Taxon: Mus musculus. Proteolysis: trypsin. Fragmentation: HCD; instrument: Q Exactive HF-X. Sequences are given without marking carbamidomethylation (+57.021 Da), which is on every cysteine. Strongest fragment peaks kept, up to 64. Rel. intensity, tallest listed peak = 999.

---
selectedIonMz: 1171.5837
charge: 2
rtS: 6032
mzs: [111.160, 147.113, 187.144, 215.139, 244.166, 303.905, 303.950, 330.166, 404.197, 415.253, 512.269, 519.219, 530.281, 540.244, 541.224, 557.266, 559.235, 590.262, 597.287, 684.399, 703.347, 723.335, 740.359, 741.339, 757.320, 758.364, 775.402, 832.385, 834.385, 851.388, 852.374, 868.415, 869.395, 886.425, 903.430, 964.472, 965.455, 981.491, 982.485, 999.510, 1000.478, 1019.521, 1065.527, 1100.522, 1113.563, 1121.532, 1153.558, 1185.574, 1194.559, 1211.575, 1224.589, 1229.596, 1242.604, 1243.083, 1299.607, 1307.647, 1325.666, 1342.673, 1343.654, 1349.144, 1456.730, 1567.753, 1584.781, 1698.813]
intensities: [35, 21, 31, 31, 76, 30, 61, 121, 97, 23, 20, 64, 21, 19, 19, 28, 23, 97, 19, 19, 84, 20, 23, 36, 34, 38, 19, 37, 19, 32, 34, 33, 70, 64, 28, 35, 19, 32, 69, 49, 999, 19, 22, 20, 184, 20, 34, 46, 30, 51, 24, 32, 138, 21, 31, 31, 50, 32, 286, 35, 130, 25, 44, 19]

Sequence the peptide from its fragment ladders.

Precursor (2+) at m/z 1171.5837: neutral mass 2341.153 Da.

The y series is read from the C-terminus and starts from water plus a proton (19.018):
y1 147.113: +128.095 = K
y2 244.166: +97.053 = P
y3 404.197: +160.031 = C(+57.02)
y4 519.219: +115.022 = D
y5 590.262: +71.043 = A
y6 703.347: +113.085 = L/I
y7 832.385: +129.038 = E
y8 903.430: +71.045 = A
y9 1000.478: +97.048 = P
y10 1113.563: +113.085 = L/I
y11 1242.604: +129.041 = E
y12 1343.654: +101.050 = T
y13 1456.730: +113.076 = L/I
y14 1584.781: +128.051 = Q
y15 1698.813: +114.032 = N
Gap between the last y ion and the whole peptide (MH+): 643.35 = a gap (residues unknown)

b series from the N-terminal end, starting value H+ (1.007):
b2 215.139: +214.132 = possibly L/I + T
b3 330.166: +115.027 = D
b5 530.281: +200.115 = possibly L/I + S, or T + V
b7 758.364: +228.083 = possibly M + P, or N + N
b8 886.425: +128.061 = Q
b9 999.510: +113.085 = L/I
b11 1229.596: +230.086 = possibly E + T
b12 1342.673: +113.077 = L/I

b 530.281 plus y 1698.813 differs from the neutral mass plus two protons by 114.07 = N

Combined: <214.132>D<200.115>NNQLTELPAELADCPK. These steps give only the mass of each gap. Mass does not tell L from I, so L stands for either.

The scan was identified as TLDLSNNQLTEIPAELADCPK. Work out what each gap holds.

The gap of 214.132 is TL, calculated 214.132.
The gap of 200.115 is LS, calculated 200.116.
Its calculated mass is 2341.147 Da, and the precursor gives 2341.153.

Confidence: near certain, 99%
Peak annotations:
- 147.11: y1
- 187.14: a2
- 215.14: b2
- 244.17: y2
- 330.17: b3
- 404.20: y3
- 512.27: b5-H2O
- 519.22: y4
- 530.28: b5
- 590.26: y5
- 597.29: internal PAELAD
- 703.35: y6
- 740.36: b7-H2O
- 741.34: b7-NH3
- 758.36: b7
- 832.39: y7
- 868.42: b8-H2O
- 869.40: b8-NH3
- 886.43: b8
- 903.43: y8
- 981.49: b9-H2O
- 982.49: b9-NH3
- 999.51: b9
- 1000.48: y9
- 1113.56: y10
- 1211.58: b11-H2O
- 1224.59: y11-H2O
- 1229.60: b11
- 1242.60: y11
- 1325.67: b12-NH3
- 1342.67: b12
- 1343.65: y12
- 1456.73: y13
- 1567.75: y14-NH3
- 1584.78: y14
- 1698.81: y15